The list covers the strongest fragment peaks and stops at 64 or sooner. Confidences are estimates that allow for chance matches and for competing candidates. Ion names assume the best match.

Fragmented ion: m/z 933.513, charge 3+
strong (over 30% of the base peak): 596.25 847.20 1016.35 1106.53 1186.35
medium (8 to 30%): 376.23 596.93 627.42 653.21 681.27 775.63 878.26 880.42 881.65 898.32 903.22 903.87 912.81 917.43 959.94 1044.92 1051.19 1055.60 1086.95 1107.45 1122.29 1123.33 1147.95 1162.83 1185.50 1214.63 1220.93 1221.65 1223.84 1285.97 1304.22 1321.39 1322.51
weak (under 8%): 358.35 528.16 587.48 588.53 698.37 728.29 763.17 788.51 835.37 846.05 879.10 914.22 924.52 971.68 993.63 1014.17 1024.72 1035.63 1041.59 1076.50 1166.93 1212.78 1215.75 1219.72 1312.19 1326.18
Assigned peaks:
376.23 y1 +K(tmt)
588.53 y3 +LV
880.42 y5 +YE
993.63 y6 +L
1106.53 y7 +L
763.17 y11 2+
878.26 y14 2+ +SSG
1051.19 y17 2+ +ESE
1086.95 y18 2+ +A
1221.65 y21 2+ +LGV
528.16 b3 +(tmt)-QLG
627.42 b4 +V
698.37 b5 +A
847.20 b15 2+
903.87 b16 2+ +L
959.94 b17 2+ +L
1041.59 b18 2+ +Y
1162.83 b20 2+ +EL
681.27 b5-NH3
1107.45 y7 iso1
First choice: (tmt)-QLGVAESESSGAPIDLLYELVK(tmt) + a sodium ion in place of a proton (+21.982 Da) (site open), probability 90%
Protein match: Protein Wiz (WIZ, O95785)
Residues: 895-916
Taxon: Homo sapiens

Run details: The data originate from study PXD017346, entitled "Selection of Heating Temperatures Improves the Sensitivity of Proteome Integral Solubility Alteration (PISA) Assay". Sample: Homo sapiens. Experimental condition: material: cell line lysate. The protease used was trypsin. Acquisition details: instrument Orbitrap Fusion, fragmentation CID. Fragment tolerance: 0.5 m/z.